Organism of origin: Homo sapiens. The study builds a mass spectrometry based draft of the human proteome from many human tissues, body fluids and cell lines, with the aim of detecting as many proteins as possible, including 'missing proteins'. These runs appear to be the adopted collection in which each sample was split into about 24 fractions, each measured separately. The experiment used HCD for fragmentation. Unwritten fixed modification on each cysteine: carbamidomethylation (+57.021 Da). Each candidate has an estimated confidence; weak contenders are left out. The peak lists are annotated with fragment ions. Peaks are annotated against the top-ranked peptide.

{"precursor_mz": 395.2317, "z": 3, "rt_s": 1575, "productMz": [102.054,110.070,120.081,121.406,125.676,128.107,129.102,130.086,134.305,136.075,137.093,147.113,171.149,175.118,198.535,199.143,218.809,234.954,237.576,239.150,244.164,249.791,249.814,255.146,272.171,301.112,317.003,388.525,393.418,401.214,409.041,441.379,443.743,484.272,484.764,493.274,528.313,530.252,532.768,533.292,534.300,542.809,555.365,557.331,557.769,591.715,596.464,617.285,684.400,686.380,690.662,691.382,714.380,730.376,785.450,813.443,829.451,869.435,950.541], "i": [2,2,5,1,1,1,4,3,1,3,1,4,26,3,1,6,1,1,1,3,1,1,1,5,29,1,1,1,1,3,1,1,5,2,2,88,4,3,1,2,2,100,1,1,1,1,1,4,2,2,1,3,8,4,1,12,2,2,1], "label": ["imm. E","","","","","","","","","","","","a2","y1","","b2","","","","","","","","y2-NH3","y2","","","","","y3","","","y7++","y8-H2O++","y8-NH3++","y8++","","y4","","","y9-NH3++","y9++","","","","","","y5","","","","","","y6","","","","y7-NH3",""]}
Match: VVVRLSEEPR
Probability: 99%
Other candidates: n/a
Chemical formula: C51H90N16O16 | Theoretical neutral mass: 1182.6721 Da | Cleavages seen: 9 of 9 | Order not shown by the fragments: none